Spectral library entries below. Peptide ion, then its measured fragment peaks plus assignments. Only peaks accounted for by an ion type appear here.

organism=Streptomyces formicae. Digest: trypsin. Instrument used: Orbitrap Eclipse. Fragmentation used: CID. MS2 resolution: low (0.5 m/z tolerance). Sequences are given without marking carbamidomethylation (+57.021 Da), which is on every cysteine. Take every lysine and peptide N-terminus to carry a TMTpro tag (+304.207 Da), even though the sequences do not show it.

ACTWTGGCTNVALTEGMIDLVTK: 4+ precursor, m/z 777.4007
(451.34 57) <y1>
(452.25 7) <y1 iso1>
(552.40 100) <y2>
(553.44 13) <y2 iso1>
(637.41 8) <b3>
(651.48 21) <y3>
(706.00 6) <y10²⁺>
(747.85 5) <b11-H2O²⁺>
(756.88 87) <b11²⁺>
(792.32 16) <b12²⁺>
(797.91 5) <y12²⁺>
(823.44 13) <b4>
(848.88 16) <b13²⁺>
(879.53 5) <y5>
(899.37 9) <b14²⁺>
(924.49 11) <b5>
(954.96 15) <b15-H2O²⁺ or y15²⁺>
(1063.57 5) <y17²⁺>
(1092.03 14) <y18²⁺>
(1142.57 11) <y19²⁺>
(1172.03 5) <b19²⁺>
ID confidence: 0.99

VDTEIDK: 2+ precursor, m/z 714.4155
(376.25 7) <a1>
(404.24 19) <b1>
(451.25 81) <y1>
(519.36 59) <b2>
(566.34 24) <y2>
(620.36 9) <b3>
(679.45 26) <y3>
(705.44 71) <precursor-H2O²⁺>
(749.33 23) <b4>
(808.50 12) <y4>
(862.49 20) <b5>
(863.52 5) <b5 iso1>
(909.56 65) <y5>
(977.53 100) <b6>
(978.50 15) <b6 iso1>
(1024.51 37) <y6>
(1025.53 9) <y6 iso1>
ID confidence: 0.99

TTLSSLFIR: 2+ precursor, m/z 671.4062
(271.12 15) <y2-NH3>
(406.31 25) <b1>
(489.26 10) <b2-H2O>
(507.21 24) <b2>
(620.46 22) <b3>
(635.47 30) <y5>
(662.42 100) <precursor-H2O²⁺>
(707.37 15) <b4>
(722.41 23) <y6>
(776.53 22) <b5-H2O>
(794.37 22) <b5>
(835.51 19) <y7>
(889.56 18) <b6-H2O>
(907.56 60) <b6>
(936.55 76) <y8>
(1054.64 78) <b7>
(1055.57 13) <b7 iso1>
(1139.74 10) <a8>
(1167.73 57) <b8>
(1168.56 16) <b8 iso1>
ID confidence: 0.99

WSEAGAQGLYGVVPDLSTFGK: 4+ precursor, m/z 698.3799
(451.30 21) <y1>
(453.66 13) <b6²⁺>
(508.33 100) <y2>
(509.30 17) <y2 iso1>
(546.43 69) <b8²⁺>
(584.86 31) <y8²⁺>
(634.39 16) <y9²⁺>
(655.34 22) <y3>
(656.35 5) <y3 iso1>
(684.34 53) <b10²⁺ or y10²⁺>
(707.31 5) <b3>
(712.34 16) <y11²⁺>
(713.05 46) <b11²⁺>
(756.19 60) <y4>
(762.29 41) <b12²⁺>
(794.40 38) <y12²⁺>
(812.42 27) <b13²⁺>
(878.91 5) <y14²⁺>
(906.47 5) <b6>
ID confidence: 0.99

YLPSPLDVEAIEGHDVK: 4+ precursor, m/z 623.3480
(430.29 11) <y5²⁺>
(451.32 33) <y1>
(468.25 5) <b1>
(551.35 11) <y7²⁺>
(576.14 100) <y13³⁺>
(581.40 50) <b2>
(582.34 11) <b2 iso1>
(595.30 9) <b8²⁺>
(605.24 12) <y14³⁺>
(647.42 5) <y3-H2O>
(665.40 5) <y3>
(700.85 11) <y10²⁺>
(758.37 20) <y11²⁺>
(765.46 25) <b4>
(814.91 17) <y12²⁺>
(863.42 20) <y13²⁺>
ID confidence: 0.98

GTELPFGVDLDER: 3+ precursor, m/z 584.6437
(304.18 4) <y2>
(419.21 7) <y3>
(475.27 10) <b6²⁺>
(503.76 18) <b7²⁺>
(524.26 100) <y9²⁺>
(532.29 6) <y4>
(553.29 24) <b8²⁺>
(564.26 2) <a3>
(592.33 17) <b3>
(593.35 2) <b3 iso1>
(610.80 3) <b9²⁺>
(647.29 22) <y5>
(648.27 5) <y5 iso1>
(667.37 6) <b10²⁺>
(705.44 77) <b4>
(706.43 17) <b4 iso1>
(746.39 10) <y6>
(747.31 4) <y6 iso1>
(803.43 21) <y7>
(804.44 5) <y7 iso1>
(950.46 7) <y8>
(951.45 3) <y8 iso1>
(1006.48 3) <b7>
(1047.53 11) <y9>
(1048.51 6) <y9 iso1>
ID confidence: 0.99